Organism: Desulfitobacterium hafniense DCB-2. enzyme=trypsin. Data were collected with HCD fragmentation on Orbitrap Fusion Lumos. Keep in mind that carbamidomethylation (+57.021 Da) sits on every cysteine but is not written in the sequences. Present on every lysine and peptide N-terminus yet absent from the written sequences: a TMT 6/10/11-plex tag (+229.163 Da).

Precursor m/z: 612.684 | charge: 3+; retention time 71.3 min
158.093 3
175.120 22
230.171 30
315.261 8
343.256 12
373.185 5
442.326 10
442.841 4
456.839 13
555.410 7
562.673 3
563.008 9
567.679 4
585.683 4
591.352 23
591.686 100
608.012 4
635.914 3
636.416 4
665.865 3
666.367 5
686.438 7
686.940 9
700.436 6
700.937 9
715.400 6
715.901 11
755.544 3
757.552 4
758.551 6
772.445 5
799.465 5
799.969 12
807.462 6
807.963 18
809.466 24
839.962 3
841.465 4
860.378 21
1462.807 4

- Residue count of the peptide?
  12 residues in total.

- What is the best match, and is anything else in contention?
  - IVLKPSSSEM(ox)DR (confidence 0.99)

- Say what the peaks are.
  158.093 is y1-NH3; 175.120 is y1; 230.171 is whole tag; 315.261 is a1; 343.256 is b1; 373.185 is y3-CH4SO; 442.326 is b2; 456.839 is b4++; 555.410 is b3; 591.352 is precursor-CH4SO+++; 635.914 is b8++; 636.416 is b8++ M+1; 700.436 is b9++; 700.937 is b9++ M+1; 860.378 is y8-CH4SO